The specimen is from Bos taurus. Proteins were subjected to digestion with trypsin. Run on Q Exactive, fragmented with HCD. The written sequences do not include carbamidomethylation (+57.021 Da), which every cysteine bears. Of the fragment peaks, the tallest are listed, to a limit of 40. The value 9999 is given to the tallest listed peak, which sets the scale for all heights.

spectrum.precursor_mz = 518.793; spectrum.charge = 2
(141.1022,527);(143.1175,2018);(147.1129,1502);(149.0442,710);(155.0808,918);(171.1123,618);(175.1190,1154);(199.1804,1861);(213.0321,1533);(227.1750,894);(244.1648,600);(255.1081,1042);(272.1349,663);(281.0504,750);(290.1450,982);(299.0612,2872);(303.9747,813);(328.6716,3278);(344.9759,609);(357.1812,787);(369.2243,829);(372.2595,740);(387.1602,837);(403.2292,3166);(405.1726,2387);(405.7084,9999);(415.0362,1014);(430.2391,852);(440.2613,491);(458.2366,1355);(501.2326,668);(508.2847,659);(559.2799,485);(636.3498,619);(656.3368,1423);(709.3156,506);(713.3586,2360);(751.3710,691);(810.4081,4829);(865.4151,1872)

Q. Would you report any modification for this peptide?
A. No, none.

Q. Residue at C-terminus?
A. Arginine, written R.

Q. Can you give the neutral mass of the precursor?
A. Applying (m/z − 1.00728) × 2 yields 1035.571 Da.

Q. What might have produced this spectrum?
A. ILPGPEASPR
Confidence in the match: 99%

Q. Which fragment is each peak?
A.
int. PG 155.0808
y1 175.1190
a2 199.1804
b2 227.1750
y6^2 328.6716
y7^2 357.1812
y8^2 405.7084
y4 430.2391
y5 559.2799
y6 656.3368
y7 713.3586
y8 810.4081

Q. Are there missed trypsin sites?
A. There are none.

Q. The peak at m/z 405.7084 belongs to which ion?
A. m/z 405.7084 is labelled y8^2, which refers to the last 8 residues (PGPEASPR), charge 2+.